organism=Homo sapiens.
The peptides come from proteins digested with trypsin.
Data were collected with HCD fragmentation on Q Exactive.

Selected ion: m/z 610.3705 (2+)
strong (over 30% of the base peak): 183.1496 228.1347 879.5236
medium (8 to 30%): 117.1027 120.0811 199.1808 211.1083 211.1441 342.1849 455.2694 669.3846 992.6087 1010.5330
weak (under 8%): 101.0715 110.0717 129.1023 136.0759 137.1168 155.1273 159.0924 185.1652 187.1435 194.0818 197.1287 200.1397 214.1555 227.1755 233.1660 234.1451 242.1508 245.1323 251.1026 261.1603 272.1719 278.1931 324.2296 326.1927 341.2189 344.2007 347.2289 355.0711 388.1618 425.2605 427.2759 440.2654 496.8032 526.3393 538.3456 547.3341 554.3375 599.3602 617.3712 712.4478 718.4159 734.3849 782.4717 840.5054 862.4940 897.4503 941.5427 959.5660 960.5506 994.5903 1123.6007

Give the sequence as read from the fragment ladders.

Given a precursor m/z of 610.3705 and a charge of 2+, the neutral mass equals 1218.726 Da.

y series, reading in from the C-terminus, initial value water plus a proton (19.018):
y1 155.1273: +136.1095 = K(+8.01)
y3 326.1927: +171.0654 = perhaps G + N (order unknown)
y4 425.2605: +99.0678 = V
y5 538.3456: +113.0851 = L/I
y6 669.3846: +131.0390 = M
y7 782.4717: +113.0871 = L/I
y8 879.5236: +97.0519 = P
y9 992.6087: +113.0851 = L/I
The gap from the last y ion to the whole peptide (MH+) is 227.13, which corresponds to perhaps A + R, or L/I + N, or Q + V (order unknown)

b-ion ladder, read starting at the N-terminus, from a single proton (1.007):
b2 228.1347: +227.1274 = perhaps A + R, or L/I + N, or Q + V (order unknown)
b3 341.2189: +113.0842 = L/I

Sequence with mass gaps: [227.1274 Da]LPLMLV[171.0654 Da]K[+8.0142]. L = Leu or Ile.

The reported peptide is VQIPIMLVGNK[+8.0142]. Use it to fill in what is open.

227.1274 Da is VQ, whose residues add up to 227.127.
171.0654 Da is GN, whose residues add up to 171.064.
Total: 1218.725 Da calculated, 1218.726 Da from the precursor.

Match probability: 99%
What each peak is: y1+ +K[+8.0142] (155.13); y3+ +GN (326.19); y4+ +V (425.26); y5+ +L (538.35); y6+ +M (669.38); y7+ +I (782.47); y8+ +P (879.52); y8++ (440.27); y9+ +I (992.61); y9++ (496.80); b2+ +VQ (228.13); b3+ +I (341.22); y1-H2O+ (137.12); y5-NH3++ (261.16); y8-NH3+ (862.49); b2-NH3+ (211.11); a2+ (200.14); int IP-CO (183.15); int IP (211.14); int QI-CO (214.16); int QI (242.15); int IM (245.13); int IPI (324.23); int PIM (342.18); int MLV (344.20); int IPIM (455.27); int PIMLV (554.34); immonium Q (101.07)